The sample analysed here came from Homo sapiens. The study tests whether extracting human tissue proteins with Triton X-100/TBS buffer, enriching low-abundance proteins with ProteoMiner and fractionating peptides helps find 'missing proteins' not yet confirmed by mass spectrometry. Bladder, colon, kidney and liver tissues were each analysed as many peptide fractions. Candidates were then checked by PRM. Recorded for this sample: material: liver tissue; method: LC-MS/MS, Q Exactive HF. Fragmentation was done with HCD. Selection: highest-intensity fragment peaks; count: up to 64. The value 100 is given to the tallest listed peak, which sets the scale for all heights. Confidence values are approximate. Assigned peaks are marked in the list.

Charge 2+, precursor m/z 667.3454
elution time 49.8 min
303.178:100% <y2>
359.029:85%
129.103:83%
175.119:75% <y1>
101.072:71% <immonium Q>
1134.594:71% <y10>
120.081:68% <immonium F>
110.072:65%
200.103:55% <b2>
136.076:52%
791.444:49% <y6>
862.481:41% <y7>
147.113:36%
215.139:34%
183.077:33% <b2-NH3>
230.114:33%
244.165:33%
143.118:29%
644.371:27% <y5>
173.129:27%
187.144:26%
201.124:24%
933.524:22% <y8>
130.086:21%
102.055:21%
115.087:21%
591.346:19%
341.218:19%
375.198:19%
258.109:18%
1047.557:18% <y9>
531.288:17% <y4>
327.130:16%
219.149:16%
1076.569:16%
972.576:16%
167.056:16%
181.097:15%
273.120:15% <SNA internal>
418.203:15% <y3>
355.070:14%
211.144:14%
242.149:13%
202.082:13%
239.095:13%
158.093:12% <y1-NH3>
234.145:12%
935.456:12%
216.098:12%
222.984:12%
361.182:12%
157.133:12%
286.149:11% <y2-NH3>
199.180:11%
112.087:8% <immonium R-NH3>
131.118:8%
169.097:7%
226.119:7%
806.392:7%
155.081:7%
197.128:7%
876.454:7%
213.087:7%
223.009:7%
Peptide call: AQSNAAFILDQR
Conf.: 99%
PTMs: none
Mass error: -1.8 ppm
Bond coverage: 10 of 11
Protein match: Protein sel-1 homolog 1 (SEL1L, Q9UBV2)
Taxon: Homo sapiens